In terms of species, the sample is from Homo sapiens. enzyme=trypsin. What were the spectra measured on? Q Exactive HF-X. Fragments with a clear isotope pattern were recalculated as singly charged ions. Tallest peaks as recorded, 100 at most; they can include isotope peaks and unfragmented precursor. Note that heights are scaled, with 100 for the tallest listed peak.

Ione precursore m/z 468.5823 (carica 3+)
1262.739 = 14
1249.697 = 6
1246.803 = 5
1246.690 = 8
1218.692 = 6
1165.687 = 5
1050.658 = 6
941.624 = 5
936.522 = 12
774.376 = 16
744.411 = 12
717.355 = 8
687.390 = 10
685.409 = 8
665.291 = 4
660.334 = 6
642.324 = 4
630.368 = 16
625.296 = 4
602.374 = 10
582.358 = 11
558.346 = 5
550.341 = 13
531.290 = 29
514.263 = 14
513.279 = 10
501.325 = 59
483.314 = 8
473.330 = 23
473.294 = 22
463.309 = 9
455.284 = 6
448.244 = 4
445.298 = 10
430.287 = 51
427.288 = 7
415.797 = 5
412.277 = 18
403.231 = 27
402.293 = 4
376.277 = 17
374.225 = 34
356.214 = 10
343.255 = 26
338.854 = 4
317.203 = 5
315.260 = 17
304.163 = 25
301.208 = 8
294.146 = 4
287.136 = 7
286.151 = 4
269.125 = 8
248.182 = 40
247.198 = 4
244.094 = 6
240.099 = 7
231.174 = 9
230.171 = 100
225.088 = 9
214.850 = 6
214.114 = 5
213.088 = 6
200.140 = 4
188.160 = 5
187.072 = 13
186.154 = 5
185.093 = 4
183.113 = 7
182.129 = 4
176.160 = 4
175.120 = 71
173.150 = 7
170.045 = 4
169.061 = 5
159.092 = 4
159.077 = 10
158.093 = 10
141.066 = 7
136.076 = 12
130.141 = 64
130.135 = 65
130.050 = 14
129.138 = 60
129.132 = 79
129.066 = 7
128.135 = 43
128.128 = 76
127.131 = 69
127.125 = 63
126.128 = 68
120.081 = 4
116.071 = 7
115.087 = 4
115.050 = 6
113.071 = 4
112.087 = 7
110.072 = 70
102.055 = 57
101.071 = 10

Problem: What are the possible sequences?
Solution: {"(+229.16)-ISAEGGEQVER": "99%"}

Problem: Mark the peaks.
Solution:
175.12 y1
304.16 y2
403.23 y3
531.29 y4
660.33 y5
717.36 y6
774.38 y7
343.26 b1
430.29 b2
501.33 b3
630.37 b4
687.39 b5
744.41 b6
158.09 y1-17
286.15 y2-18
287.14 y2-17
513.28 y4-18
514.26 y4-17
642.32 y5-18
412.28 b2-18
483.31 b3-18
315.26 a1
402.29 a2
473.33 a3
602.37 a4
244.09 int EGG
101.07 imm. Q
102.06 imm. E
112.09 imm. R-17
230.17 cleaved tag
126.13 reporter
127.13 reporter
127.13 reporter
128.13 reporter
128.14 reporter
129.13 reporter
129.14 reporter
130.14 reporter
130.14 reporter
231.17 cleaved tag iso1

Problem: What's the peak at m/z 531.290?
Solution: That peak, m/z 531.290, is y4: the last 4 residues (QVER), charge 1+.

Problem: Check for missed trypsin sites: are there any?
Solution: No missed cleavages.

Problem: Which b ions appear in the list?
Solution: b1, b2, b3, b4, b5 and b6.